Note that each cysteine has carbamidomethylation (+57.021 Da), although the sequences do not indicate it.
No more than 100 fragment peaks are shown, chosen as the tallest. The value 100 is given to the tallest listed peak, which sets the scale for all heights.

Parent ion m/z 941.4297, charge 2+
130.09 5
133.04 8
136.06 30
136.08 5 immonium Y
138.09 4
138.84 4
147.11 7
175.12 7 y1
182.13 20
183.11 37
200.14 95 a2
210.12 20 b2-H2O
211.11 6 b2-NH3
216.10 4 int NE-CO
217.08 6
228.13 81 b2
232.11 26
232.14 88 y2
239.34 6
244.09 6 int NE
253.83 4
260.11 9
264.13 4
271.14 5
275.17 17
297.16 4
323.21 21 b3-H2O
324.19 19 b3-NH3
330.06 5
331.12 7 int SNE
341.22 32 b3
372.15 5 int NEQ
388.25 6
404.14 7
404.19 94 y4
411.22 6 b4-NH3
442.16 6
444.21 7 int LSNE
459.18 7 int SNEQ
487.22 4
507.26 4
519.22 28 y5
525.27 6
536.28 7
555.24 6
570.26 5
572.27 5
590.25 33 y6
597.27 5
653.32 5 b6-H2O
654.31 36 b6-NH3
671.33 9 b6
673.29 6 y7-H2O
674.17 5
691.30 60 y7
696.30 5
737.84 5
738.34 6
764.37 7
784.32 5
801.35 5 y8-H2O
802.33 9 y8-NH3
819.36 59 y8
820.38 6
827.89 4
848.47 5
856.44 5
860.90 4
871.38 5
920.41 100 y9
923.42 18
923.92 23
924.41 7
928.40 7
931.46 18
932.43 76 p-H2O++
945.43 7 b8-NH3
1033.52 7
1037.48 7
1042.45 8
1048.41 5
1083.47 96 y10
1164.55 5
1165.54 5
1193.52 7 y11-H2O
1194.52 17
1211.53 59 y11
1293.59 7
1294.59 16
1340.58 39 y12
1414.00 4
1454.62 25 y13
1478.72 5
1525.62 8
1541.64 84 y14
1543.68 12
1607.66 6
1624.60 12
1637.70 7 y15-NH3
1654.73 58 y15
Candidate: QVLSNEQYTQTADGDGR, very strong, 99%
PTMs: none
Molecular formula: C76H120N24O32
Theoretical neutral mass: 1880.8500 Da
Precursor error: -2.8 ppm
Explained intensity: 72%
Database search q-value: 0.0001
Neutral mass: 1880.845 Da

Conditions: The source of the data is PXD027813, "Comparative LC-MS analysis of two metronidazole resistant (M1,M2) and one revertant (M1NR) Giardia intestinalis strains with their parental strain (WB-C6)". Species of origin: Giardia lamblia ATCC 50803. Recorded for this sample: material: trophozoite cells; medium: TYI-S-33; strain: WB-C6; genotype: parental, metronidazole sensitive. Proteins were subjected to digestion with trypsin. Mass spectrometer Q Exactive Plus, fragmentation HCD.